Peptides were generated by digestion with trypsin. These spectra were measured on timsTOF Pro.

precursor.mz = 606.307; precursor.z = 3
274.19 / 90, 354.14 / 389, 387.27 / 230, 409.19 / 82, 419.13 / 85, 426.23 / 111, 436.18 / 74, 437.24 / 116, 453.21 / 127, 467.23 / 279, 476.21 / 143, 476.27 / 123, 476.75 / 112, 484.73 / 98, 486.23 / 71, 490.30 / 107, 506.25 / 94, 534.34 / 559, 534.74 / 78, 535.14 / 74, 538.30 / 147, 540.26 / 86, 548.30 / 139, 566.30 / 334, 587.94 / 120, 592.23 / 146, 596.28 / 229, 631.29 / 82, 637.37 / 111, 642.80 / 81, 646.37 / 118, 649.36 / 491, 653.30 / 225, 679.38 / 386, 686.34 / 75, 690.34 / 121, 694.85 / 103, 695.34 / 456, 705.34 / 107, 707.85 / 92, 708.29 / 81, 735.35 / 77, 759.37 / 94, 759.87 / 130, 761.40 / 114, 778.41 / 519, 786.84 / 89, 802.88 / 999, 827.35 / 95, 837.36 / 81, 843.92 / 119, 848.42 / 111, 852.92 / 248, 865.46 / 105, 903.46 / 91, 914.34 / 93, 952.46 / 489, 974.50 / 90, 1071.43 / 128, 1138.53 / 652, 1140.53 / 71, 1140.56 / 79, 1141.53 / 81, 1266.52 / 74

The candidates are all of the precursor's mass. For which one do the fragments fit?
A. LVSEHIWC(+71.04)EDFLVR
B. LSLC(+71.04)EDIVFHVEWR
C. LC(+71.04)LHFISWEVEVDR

Pick A, LVSEHIWC(+71.04)EDFLVR.

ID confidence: secure
Fragment matches: y2 274.19 | y3 387.27 | y4 534.34 | y5 649.36 | y6 778.41 | y7 952.46 | y8 1138.53 | y10^2 694.85 | y11^2 759.37 | y12^2 802.88 | b5 566.30 | b6 679.38 | b7 865.46 | y10-NH3^2 686.34 | a5 538.30 | SEH internal 354.14 | C(+71.04)ED internal 419.13 | VSEH internal 453.21 | SEHI internal 467.23 | y11^2 13C 759.87